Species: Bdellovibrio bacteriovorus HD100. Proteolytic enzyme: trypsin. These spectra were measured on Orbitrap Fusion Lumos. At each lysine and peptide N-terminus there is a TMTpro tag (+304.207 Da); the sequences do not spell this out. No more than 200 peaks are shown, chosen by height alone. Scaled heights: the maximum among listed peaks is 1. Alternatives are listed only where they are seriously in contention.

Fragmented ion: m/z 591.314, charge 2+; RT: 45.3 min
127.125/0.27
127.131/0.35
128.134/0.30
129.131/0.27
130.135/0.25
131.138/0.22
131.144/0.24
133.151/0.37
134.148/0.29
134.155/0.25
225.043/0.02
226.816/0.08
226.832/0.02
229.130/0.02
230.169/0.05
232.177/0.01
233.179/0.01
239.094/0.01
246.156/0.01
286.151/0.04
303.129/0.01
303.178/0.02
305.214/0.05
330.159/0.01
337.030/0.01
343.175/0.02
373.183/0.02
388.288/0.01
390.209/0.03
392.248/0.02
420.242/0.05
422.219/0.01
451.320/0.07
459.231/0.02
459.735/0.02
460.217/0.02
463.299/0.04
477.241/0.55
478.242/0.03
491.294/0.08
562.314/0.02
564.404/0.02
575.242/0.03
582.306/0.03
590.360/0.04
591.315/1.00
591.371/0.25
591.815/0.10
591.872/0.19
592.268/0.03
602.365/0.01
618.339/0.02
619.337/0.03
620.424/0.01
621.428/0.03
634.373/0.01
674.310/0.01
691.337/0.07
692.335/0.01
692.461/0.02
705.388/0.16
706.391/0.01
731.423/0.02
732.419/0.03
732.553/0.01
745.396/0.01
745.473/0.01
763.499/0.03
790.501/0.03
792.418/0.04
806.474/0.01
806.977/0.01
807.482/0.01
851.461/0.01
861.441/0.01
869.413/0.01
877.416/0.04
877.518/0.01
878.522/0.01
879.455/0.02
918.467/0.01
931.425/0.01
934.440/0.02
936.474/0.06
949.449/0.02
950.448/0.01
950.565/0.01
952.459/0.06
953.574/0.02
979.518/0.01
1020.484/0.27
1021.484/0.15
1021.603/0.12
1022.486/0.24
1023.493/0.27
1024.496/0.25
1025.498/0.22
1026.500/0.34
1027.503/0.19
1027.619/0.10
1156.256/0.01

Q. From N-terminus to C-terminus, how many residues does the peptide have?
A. It contains 8 residues.

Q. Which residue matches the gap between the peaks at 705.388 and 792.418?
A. The residue matching the gap of 87.030 is serine (S), residue mass 87.032.

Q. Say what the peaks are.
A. 246.156 [y2 +AR], 303.178 [y3 +G], 390.209 [y4 +S], 477.241 [y5 +S], 691.337 [y7 +VD], 491.294 [b1 +W], 705.388 [b3 +VD], 792.418 [b4 +S], 879.455 [b5 +S], 936.474 [b6 +G], 229.130 [y2-NH3], 286.151 [y3-NH3], 373.183 [y4-NH3], 459.231 [y5-H2O], 460.217 [y5-NH3], 575.242 [y6-NH3], 674.310 [y7-NH3], 861.441 [b5-H2O], 918.467 [b6-H2O], 463.299 [a1], 851.461 [a5], 582.306 [prec-H2O++], 591.315 [prec++], 303.129 [internal SSGA], 305.214 [tag ion], 127.125 [reporter], 127.131 [reporter], 128.134 [reporter], 129.131 [reporter], 130.135 [reporter], 131.138 [reporter], 131.144 [reporter], 133.151 [reporter], 134.148 [reporter], 134.155 [reporter], 478.242 [y5 isotope], 591.815 [prec++ isotope], 692.335 [y7 isotope], 706.391 [b3 isotope]

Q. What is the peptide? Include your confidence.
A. WVDSSGAR
Certainty: very high, 99%

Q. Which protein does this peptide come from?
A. Biosynthetic arginine decarboxylase (speA, Q6MQU4), residues 236 to 243.

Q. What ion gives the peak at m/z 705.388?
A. The ion observed at m/z 705.388 is b3. It represents the first 3 residues (WVD), charge 1+.

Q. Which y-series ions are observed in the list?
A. y2, y3, y4, y5 and y7.